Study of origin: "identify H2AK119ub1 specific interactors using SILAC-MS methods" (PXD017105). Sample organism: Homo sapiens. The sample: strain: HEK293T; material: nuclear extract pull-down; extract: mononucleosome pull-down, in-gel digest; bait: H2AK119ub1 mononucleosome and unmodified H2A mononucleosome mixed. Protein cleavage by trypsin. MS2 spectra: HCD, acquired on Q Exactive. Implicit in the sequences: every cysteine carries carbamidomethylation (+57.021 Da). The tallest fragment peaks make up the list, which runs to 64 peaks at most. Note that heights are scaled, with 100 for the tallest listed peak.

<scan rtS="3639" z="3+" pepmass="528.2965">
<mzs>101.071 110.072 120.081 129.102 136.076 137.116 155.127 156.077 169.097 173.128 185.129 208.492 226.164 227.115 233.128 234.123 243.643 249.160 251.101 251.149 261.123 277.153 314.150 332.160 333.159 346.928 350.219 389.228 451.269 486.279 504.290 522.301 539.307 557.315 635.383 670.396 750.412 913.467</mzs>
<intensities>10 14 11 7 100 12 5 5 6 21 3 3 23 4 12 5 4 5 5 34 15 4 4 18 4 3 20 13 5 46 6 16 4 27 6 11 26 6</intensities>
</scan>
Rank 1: LHVTALDYLAPYAK(+8) (99%)
Formula: C69[13C]6H115N15[15N]2O20; Monoisotopic mass: 1581.8646 Da; Mass error: +1.9 ppm; Explained intensity: 84%; Bonds covered: 12 of 13; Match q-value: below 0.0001; Precursor neutral mass: 1581.868 Da
Ion assignments:
| m/z | ion |
|---|---|
| 155.127 | y1 |
| 226.164 | y2 |
| 389.228 | y3 |
| 486.279 | y4 |
| 243.643 | y4++ |
| 557.315 | y5 |
| 670.396 | y6 |
| 251.149 | b2 |
| 350.219 | b3 |
| 451.269 | b4 |
| 522.301 | b5 |
| 635.383 | b6 |
| 750.412 | b7 |
| 913.467 | b8 |
| 137.116 | y1-H2O |
| 504.290 | b5-H2O |
| 169.097 | int. AP |
| 185.129 | int. AL |
| 233.128 | int. PY-CO |
| 249.160 | int. YL-CO |
| 261.123 | int. PY |
| 277.153 | int. YL |
| 332.160 | int. APY |
| 110.072 | Imm-H |
| 136.076 | Imm-Y |